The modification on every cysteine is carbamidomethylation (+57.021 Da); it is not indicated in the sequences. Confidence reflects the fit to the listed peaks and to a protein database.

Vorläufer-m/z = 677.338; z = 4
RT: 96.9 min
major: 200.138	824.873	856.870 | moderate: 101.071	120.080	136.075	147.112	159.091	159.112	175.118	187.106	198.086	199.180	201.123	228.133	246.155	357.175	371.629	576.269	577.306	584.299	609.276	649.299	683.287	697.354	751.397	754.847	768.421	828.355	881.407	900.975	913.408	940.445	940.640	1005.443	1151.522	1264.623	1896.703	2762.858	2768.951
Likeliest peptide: NLQDIIAILGM[+15.9949]DELSEDDKMTVAR
Estimated confidence: near certain, 99%
Next best: none
Mods: oxidation on M11 | Formula: C113H192N30O42S2 | Monoisotopic mass: 2705.3252 Da | Cleavages seen: 12 of 23 | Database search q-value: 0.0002 | Source protein: ATP synthase subunit beta (AXG93_1502s1050, A0A176WFE7) | Position in protein: 464-487 | Species: Marchantia polymorpha | Neutral mass: 2705.323 Da | Order not shown by the fragments: N1-L2, Q3-I5, I6-A7, D12-E13, S15-K19, M20-V22
Interpreted peaks: 101.071 imm. Q, 175.118 y1, 200.138 a2, 201.123 internal-LS, 228.133 b2, 246.155 y2, 357.175 internal-LQD, 576.269 y10++, 577.306 y5, 584.299 b5, 609.276 y16+++, 751.397 b7-NH3, 754.847 y13++, 768.421 b7, 824.873 y15-CH4SO++, 828.355 y14++, 856.870 y15++, 881.407 y16-CH4SO++, 913.408 y16++, 1151.522 y10, 1264.623 y11

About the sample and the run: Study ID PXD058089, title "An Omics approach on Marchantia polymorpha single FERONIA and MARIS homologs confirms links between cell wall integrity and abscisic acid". Organism(s): Marchantia polymorpha. The sample: run type: fraction series; material: thallus with rhizoids; pooled conditions: Tak-1, Tak-2, Mpfer-1, Mpmri-1; extract: strong cation exchange fractionation; fraction: SCX fraction 8. Digestion was done with trypsin. Instrument = Q Exactive Plus; fragmentation = HCD.